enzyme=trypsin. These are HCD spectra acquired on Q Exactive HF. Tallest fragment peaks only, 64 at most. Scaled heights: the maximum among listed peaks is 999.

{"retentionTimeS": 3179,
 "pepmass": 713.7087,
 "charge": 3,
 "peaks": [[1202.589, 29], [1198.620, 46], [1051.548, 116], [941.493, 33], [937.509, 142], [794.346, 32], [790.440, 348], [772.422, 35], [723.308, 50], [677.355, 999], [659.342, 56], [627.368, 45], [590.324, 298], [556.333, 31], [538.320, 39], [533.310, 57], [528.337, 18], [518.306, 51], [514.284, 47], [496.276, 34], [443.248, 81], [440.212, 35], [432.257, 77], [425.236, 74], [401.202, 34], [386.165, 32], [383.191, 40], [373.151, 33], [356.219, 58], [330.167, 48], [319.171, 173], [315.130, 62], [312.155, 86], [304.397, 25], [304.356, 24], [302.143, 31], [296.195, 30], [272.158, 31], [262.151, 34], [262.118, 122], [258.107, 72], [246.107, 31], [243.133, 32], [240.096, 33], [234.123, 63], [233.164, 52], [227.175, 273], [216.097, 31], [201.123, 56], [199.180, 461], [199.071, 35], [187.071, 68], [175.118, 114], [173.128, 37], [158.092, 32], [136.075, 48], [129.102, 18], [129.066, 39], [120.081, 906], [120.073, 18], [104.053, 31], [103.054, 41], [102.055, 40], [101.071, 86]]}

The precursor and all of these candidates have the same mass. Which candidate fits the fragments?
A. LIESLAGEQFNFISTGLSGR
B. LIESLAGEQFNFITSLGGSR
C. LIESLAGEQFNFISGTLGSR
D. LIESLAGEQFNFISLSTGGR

Choice C (LIESLAGEQFNFISGTLGSR). In terms of matched b and y ions, the counts are 16 for A, 15 for B, 18 for C and 14 for D.

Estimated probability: 0.99
Assignments: 677.355 y7 | 120.081 imm(F) | 199.180 a2 | 790.440 y8 | 590.324 y6 | 227.175 b2 | 319.171 y3 | 937.509 y9 | 262.118 internal-FN | 1051.548 y10 | 175.118 y1 | 312.155 internal-IES-H2O | 101.071 imm(Q) | 443.248 b4 | 432.257 y4 | 425.236 b4-H2O | 258.107 internal-EQ | 187.071 internal-GE | 234.123 internal-FN-CO | 315.130 internal-GEQ | 356.219 b3 | 533.310 y5 | 201.123 internal-SL | 659.342 y7-H2O | 330.167 internal-IES | 1198.620 y11 | 627.368 b6 | 102.055 imm(E) | 129.066 internal-AG | 538.320 b5-H2O | 173.128 internal-SL-CO | 772.422 y8-H2O | 401.202 internal-ESLA | 262.151 y2 | 941.493 b9 | 240.096 internal-EQ-H2O | 386.165 internal-AGEQ | 243.133 internal-IE | 158.092 y1-NH3 | 302.143 y3-NH3 | 246.107 internal-SGT | 556.333 b5 | 272.158 internal-SLA | 1202.589 b11 | 528.337 a5